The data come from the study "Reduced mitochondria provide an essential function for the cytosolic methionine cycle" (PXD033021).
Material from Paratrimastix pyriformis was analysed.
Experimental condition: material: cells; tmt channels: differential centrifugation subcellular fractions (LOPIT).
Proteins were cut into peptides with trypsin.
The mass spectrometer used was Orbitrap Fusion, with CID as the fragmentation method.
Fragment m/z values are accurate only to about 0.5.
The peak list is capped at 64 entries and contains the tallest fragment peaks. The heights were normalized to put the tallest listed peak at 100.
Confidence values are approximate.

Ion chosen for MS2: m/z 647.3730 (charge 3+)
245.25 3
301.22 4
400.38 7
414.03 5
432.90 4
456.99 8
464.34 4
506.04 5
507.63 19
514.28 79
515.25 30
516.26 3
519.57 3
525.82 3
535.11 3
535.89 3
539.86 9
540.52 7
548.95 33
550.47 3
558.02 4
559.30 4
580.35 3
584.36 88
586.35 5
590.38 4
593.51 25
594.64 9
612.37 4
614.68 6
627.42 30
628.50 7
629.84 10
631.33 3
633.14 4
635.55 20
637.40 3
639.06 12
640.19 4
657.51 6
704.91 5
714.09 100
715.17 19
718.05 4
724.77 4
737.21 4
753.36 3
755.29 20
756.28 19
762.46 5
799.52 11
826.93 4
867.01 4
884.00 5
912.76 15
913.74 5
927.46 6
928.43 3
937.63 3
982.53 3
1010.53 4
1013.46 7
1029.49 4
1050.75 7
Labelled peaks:
y4: 514.28
y5 +I: 627.42
y6 +Q: 755.29
y8 +TA: 927.46
y8(2+): 464.34
b5: 799.52
b6 +I: 912.76
b6(2+): 456.99
b7(2+) +T: 507.63
b9(2+) +TA: 593.51
b11(2+) +QI: 714.09
b8-18(2+): 548.95
b9-18(2+): 584.36
y4 M+1: 515.25
y5 M+1: 628.50
b6 M+1: 913.74
y8 M+1: 928.43
Best match: (tmt)-EVDIIITTAQIPNQR
How sure: secure, 99%
Lower-ranked matches: none
Mods: a TMT 6/10/11-plex tag on the N-terminus; Chemical formula: C82[13C]4H147N22[15N]O27; Error: +1.6 ppm; Explained intensity: 64%; Bond coverage: 6 of 14; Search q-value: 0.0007; Source protein: NAD(P) transhydrogenase, mitochondrial (PAPYR_8461, B0F474); Measured neutral mass: 1939.097 Da; Residues the ladder does not order: E1-I5, T8-A9, P12-R15